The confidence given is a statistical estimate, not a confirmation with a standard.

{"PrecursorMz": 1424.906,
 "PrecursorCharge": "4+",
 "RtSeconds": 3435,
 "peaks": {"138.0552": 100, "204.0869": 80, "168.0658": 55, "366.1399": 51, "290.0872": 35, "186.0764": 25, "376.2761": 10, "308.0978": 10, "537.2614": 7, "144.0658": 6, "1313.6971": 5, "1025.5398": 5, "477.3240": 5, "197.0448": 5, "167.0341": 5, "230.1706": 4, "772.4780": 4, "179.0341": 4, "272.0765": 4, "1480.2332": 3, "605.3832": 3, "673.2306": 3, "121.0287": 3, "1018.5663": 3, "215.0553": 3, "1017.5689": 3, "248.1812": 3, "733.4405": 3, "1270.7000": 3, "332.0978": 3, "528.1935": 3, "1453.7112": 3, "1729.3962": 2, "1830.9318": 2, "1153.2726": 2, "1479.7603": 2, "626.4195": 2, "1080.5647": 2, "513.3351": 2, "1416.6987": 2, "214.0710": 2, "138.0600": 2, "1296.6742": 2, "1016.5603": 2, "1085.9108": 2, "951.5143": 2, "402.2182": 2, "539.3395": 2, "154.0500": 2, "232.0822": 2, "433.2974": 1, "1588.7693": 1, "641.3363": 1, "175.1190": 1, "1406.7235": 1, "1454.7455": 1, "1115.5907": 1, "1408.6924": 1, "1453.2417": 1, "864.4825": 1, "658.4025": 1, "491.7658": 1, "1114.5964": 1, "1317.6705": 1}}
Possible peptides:
  [+229.1629]-GDTHTQILEGLQFNLTQTSEADIHK[+229.1629], glycosylated (about 2442 Da of glycan, composition uncertain)	0.90
Measured neutral mass: 5695.595 Da
Peak labels:
- HexNAc fragment, 138.0552
- HexNAc fragment, 144.0658
- HexNAc-2H2O, 168.0658
- HexNAc-H2O, 186.0764
- HexNAc, 204.0869
- tag ion, 230.1706
- HexHexNAc, 366.1399
- y1, 376.2761
- b2, 402.2182
- b7^2+, 491.7658
- y2, 513.3351
- Hex2HexNAc, 528.1935
- y3, 626.4195
- b10^2+, 641.3363
- y17^2+, 1080.5647
- Y1^3+, 1153.2726
- Y1^2+, 1729.3962
- Y2^2+, 1830.9318

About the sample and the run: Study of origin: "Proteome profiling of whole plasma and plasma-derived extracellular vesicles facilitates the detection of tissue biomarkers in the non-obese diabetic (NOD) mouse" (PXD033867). Sample species: Mus musculus. Plasma from pre-diabetic NOD mice (a type 1 diabetes model) was profiled as whole depleted plasma and as plasma-derived extracellular vesicle fractions. The aim was to test whether parallel analysis increases proteome depth and helps find tissue-enriched proteins. Sample details: strain: NOD; fraction: HiRIEF fraction 02. Enzyme: trypsin. These are HCD spectra acquired on Q Exactive HF.